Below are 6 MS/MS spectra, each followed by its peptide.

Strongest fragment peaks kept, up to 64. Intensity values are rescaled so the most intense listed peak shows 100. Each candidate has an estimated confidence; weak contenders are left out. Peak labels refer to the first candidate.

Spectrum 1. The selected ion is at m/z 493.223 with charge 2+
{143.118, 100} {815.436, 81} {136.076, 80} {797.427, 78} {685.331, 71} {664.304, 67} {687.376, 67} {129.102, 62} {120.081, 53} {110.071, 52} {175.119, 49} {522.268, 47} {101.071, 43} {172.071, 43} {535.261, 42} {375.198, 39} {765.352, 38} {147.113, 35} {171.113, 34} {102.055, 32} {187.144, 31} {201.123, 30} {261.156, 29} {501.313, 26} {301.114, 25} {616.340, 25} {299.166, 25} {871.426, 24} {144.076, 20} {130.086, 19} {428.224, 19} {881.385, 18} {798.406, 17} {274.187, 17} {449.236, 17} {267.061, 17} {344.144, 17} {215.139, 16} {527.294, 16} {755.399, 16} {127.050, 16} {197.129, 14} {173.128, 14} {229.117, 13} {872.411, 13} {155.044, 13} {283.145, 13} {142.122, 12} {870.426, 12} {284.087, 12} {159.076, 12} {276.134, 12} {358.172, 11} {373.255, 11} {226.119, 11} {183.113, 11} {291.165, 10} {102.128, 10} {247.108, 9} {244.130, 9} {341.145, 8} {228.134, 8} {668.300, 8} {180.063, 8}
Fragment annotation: 147.113 -> y1; 261.156 -> y2; 375.198 -> y3; 522.268 -> y4; 685.331 -> y5; 172.071 -> b2; 301.114 -> b3; 129.102 -> y1-18; 130.086 -> y1-17; 244.130 -> y2-17; 358.172 -> y3-17; 668.300 -> y5-17; 155.044 -> b2-17; 284.087 -> b3-17; 144.076 -> a2; 102.055 -> immonium E; 120.081 -> immonium F; 136.076 -> immonium Y
Best match: NGEYFNNK
Confidence in the match: very strong, 99%
Competing matches: none in contention

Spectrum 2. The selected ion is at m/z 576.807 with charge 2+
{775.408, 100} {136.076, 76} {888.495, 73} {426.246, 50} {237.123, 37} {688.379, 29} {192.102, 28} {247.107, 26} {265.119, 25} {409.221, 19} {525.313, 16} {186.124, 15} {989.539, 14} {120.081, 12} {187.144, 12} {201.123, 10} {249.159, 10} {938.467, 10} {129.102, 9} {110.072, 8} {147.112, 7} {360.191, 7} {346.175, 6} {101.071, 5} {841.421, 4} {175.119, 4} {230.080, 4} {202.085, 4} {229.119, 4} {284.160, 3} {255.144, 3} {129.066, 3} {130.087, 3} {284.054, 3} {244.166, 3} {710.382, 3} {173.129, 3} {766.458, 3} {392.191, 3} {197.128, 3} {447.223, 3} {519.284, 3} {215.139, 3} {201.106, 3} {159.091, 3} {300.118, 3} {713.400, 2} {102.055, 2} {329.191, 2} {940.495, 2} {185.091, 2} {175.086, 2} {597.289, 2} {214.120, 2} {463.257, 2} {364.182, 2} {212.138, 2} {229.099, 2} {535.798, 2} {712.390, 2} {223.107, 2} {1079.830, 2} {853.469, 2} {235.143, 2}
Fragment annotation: 175.119 -> y1; 329.191 -> y3; 426.246 -> y4; 525.313 -> y5; 688.379 -> y6; 775.408 -> y7; 888.495 -> y8; 989.539 -> y9; 265.119 -> b2; 255.144 -> y2-17; 409.221 -> y4-17; 247.107 -> b2-18; 360.191 -> b3-18; 447.223 -> b4-18; 237.123 -> a2; 173.129 -> internal IS-28; 187.144 -> internal TI-28; 197.128 -> internal VP; 201.123 -> internal IS; 215.139 -> internal TI; 463.257 -> internal ISYV; 136.076 -> immonium Y
Best match: YTISYVPGPR
Confidence in the match: very strong, 99%
Competing matches: none in contention

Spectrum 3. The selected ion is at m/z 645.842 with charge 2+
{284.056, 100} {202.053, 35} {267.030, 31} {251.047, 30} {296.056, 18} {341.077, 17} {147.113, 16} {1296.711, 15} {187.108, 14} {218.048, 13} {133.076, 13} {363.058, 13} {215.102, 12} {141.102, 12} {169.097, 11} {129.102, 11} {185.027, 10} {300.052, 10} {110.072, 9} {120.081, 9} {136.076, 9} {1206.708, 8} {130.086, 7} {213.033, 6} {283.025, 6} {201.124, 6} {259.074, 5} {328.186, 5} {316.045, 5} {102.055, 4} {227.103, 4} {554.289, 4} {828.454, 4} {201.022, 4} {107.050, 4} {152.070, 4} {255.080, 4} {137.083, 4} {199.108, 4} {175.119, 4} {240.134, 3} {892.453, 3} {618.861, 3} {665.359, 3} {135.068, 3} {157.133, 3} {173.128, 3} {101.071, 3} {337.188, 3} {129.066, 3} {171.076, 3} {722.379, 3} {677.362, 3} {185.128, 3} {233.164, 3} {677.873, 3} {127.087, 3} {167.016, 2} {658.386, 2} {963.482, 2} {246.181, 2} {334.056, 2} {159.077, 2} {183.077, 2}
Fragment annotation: 147.113 -> y1; 246.181 -> y2; 658.386 -> y6; 892.453 -> y8; 963.482 -> y9; 215.102 -> b2; 328.186 -> b3; 129.102 -> y1-18; 130.086 -> y1-17; 828.454 -> y8-64; 187.108 -> a2; 101.071 -> immonium Q
Best match: DVLASM[Oxidation]GQLNVK
Confidence in the match: strong, 90%
Competing matches: none in contention

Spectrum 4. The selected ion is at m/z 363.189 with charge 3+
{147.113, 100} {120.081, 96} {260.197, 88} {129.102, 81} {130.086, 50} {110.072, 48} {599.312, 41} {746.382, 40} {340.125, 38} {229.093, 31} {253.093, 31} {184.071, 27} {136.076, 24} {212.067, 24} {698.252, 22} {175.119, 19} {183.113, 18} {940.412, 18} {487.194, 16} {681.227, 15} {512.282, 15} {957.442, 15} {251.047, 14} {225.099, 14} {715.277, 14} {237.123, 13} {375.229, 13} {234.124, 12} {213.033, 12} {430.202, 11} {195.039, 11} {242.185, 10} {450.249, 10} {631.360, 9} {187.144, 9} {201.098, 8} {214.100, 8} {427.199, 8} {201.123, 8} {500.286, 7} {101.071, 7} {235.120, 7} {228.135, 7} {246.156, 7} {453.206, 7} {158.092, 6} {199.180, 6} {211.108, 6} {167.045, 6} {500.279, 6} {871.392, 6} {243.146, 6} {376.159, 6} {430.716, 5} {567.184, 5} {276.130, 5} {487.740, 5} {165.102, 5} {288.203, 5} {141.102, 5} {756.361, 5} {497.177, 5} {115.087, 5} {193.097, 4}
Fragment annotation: 147.113 -> y1; 260.197 -> y2; 512.282 -> y4; 599.312 -> y5; 746.382 -> y6; 430.716 -> y7(2+); 487.740 -> y8(2+); 228.135 -> b2; 129.102 -> y1-18; 130.086 -> y1-17; 242.185 -> y2-18; 957.442 -> y8-17; 211.108 -> b2-17; 201.098 -> internal NN-28; 225.099 -> internal SH; 229.093 -> internal NN; 253.093 -> internal HD; 340.125 -> internal SHD; 376.159 -> internal NNF; 453.206 -> internal SHDI; 487.194 -> internal FSHD; 110.072 -> immonium H; 120.081 -> immonium F
Best match: INNFSHDIK
Confidence in the match: very strong, 99%
Competing matches: none in contention

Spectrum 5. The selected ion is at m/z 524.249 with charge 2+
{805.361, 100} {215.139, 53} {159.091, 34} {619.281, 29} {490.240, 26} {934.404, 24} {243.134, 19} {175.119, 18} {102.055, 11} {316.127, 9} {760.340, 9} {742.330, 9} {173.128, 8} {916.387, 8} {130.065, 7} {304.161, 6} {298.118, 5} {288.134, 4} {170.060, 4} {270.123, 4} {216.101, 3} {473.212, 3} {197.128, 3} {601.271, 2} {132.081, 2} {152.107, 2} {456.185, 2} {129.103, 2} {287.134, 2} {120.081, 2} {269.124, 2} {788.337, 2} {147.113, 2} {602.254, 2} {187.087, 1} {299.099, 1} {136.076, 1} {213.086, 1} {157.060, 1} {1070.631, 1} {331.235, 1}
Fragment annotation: 175.119 -> y1; 304.161 -> y2; 490.240 -> y3; 619.281 -> y4; 805.361 -> y5; 934.404 -> y6; 243.134 -> b2; 287.134 -> y2-17; 473.212 -> y3-17; 601.271 -> y4-18; 602.254 -> y4-17; 788.337 -> y5-17; 916.387 -> y6-18; 215.139 -> a2; 288.134 -> internal EW-28; 298.118 -> internal EW-18; 316.127 -> internal EW; 102.055 -> immonium E; 159.091 -> immonium W
Best match: LEWEWER
Confidence in the match: very strong, 99%
Competing matches: none in contention

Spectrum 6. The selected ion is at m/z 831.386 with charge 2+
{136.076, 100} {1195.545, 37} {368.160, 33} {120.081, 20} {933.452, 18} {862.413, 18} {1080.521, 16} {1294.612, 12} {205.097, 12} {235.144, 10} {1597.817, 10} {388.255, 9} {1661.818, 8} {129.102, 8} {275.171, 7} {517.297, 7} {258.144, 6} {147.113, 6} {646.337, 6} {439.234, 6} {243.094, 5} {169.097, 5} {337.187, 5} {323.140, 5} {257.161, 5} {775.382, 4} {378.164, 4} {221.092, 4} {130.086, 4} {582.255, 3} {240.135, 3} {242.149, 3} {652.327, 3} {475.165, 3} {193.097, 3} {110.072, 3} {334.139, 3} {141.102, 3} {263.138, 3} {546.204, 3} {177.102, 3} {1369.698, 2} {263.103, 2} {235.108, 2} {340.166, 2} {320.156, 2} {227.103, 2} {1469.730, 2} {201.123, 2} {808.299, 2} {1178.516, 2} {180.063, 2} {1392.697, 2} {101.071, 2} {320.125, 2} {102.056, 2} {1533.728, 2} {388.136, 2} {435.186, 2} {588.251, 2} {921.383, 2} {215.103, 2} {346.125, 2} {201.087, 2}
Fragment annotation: 147.113 -> y1; 275.171 -> y2; 388.255 -> y3; 517.297 -> y4; 646.337 -> y5; 775.382 -> y6; 862.413 -> y7; 933.452 -> y8; 1080.521 -> y9; 1195.545 -> y10; 1294.612 -> y11; 205.097 -> b2; 368.160 -> b3; 582.255 -> b5; 129.102 -> y1-18; 130.086 -> y1-17; 257.161 -> y2-18; 258.144 -> y2-17; 1178.516 -> y10-17; 177.102 -> a2; 340.166 -> a3; 193.097 -> internal GY-28; 215.103 -> internal VD; 221.092 -> internal GY; 235.108 -> internal DF-28; 235.144 -> internal YV-28; 242.149 -> internal LQ; 263.103 -> internal DF; 263.138 -> internal YV; 334.139 -> internal DFA; 346.125 -> internal SEE; 378.164 -> internal YVD; 388.136 -> internal EEE; 435.186 -> internal GYVD; 475.165 -> internal SEEE; 101.071 -> immonium Q; 102.056 -> immonium E; 120.081 -> immonium F; 136.076 -> immonium Y
Best match: FGYVDFASEEELQK
Confidence in the match: very strong, 99%
Competing matches: none in contention

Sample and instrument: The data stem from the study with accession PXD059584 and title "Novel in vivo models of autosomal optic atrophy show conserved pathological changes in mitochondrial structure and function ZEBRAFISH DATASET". Taxon: Danio rerio. Digestion enzyme: trypsin. MS used: Q Exactive. Peaks come from MaxQuant's processed lists, in which most multiply charged fragments are given as 1+.